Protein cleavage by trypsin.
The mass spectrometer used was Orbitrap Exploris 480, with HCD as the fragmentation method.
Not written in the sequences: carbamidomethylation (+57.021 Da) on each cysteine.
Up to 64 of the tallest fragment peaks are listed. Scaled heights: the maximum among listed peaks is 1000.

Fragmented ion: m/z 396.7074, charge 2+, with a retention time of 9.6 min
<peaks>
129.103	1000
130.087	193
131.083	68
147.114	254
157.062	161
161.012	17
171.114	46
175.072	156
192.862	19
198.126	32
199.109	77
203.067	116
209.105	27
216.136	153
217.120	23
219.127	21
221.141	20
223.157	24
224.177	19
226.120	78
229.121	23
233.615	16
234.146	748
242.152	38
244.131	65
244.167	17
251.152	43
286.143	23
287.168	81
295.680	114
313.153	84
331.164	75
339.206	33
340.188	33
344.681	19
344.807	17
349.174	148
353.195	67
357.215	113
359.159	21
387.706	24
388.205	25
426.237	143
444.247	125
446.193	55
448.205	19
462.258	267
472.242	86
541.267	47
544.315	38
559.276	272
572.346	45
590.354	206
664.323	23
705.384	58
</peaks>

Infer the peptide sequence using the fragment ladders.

Taking the precursor at m/z 396.7074 with its charge of 2+, we get a neutral mass of 791.400 Da.

y ladder as read from the C-terminus, with water plus a proton (19.018) as the base:
y1 147.114: +128.096 = K
y2 234.146: +87.032 = S
y3 349.174: +115.028 = D
y4 462.258: +113.084 = L/I
y5 590.354: +128.096 = K
y6 705.384: +115.030 = D
Spacing between the final y ion and MH+: 87.02 = S

b ions read from the N-terminal end; the starting point is a proton (1.007):
b2 203.067: +202.060 = a gap (could be A + M, or D + S, in either order)
b3 331.164: +128.097 = K
b4 444.247: +113.083 = L/I
b5 559.276: +115.029 = D
From the last b ion to the whole peptide (MH+ - H2O): 215.12 = a gap (could be K + S, in either order)

The matched sequence, SDKLDSK, has a theoretical mass of 791.402 Da. These steps cannot tell L from I.

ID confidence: secure, 99%
Marked peaks:
129.10  y1-H2O
234.15  y2
559.28  b5
462.26  y4
147.11  y1
590.35  y5
130.09  y1-NH3
175.07  a2
216.14  y2-H2O
349.17  y3
426.24  b4-H2O
444.25  b4
203.07  b2
295.68  y5 2+
357.22  int(DKL)
472.24  int(DKLD)
313.15  b3-H2O
287.17  y5-NH3 2+
331.16  b3
353.20  y6 2+
244.13  int(DK)
705.38  y6
541.27  b5-H2O
572.35  y5-H2O
387.71  precursor-H2O 2+
229.12  int(LD)
217.12  y2-NH3
344.68  y6-NH3 2+